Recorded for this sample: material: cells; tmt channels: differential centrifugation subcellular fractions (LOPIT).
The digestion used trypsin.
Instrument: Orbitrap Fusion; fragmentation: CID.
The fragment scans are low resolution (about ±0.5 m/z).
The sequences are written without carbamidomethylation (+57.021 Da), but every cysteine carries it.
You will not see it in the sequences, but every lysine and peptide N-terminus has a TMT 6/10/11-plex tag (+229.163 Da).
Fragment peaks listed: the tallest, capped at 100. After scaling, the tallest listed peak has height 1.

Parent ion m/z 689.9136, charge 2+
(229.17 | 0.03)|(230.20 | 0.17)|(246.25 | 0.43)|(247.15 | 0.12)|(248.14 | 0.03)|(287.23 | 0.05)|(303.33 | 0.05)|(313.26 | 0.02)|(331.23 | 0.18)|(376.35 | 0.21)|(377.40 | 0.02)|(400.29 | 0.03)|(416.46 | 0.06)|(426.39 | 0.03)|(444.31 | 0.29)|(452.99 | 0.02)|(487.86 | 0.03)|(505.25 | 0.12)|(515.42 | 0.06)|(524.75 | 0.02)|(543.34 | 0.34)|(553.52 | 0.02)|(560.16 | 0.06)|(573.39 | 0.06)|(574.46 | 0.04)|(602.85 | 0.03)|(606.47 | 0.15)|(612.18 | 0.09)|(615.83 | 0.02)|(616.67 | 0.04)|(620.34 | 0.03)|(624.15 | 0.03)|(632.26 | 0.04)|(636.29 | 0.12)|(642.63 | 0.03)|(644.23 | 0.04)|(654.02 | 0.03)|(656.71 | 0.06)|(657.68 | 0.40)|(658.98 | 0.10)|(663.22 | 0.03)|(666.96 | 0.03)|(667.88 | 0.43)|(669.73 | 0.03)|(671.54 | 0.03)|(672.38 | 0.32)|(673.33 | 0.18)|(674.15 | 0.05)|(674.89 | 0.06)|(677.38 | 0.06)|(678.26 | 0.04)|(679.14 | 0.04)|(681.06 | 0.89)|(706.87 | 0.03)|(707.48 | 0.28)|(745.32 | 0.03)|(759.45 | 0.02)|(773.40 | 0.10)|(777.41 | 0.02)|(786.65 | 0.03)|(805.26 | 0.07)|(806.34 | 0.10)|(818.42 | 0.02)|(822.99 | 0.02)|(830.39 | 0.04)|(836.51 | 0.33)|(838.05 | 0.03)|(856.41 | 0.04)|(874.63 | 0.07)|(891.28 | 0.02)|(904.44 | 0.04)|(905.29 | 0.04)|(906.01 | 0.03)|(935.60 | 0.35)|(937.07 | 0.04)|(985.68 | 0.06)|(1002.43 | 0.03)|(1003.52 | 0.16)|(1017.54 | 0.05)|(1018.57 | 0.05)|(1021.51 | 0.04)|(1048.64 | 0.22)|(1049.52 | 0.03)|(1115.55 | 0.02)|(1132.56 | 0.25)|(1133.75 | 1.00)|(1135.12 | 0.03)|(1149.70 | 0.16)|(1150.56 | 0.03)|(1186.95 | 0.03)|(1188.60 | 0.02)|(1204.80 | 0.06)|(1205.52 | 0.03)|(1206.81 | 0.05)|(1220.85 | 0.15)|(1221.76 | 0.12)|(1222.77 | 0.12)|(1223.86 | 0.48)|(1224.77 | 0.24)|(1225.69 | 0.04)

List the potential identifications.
{"TIVETTEK": "99%"}

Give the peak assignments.
a1 303.33, b1 331.23, y1 376.35, y1 M+1 377.40, b2-H2O 426.39, b2 444.31, y2 505.25, a3 515.42, b3 543.34, y3 606.47, b4 672.38, b4 M+1 673.33, precursor-H2O++ 681.06, y4 707.48, b5 773.40, y5-H2O 818.42, y5 836.51, b6 874.63, y6 935.60, b7 1003.52, y7 1048.64, y7 M+1 1049.52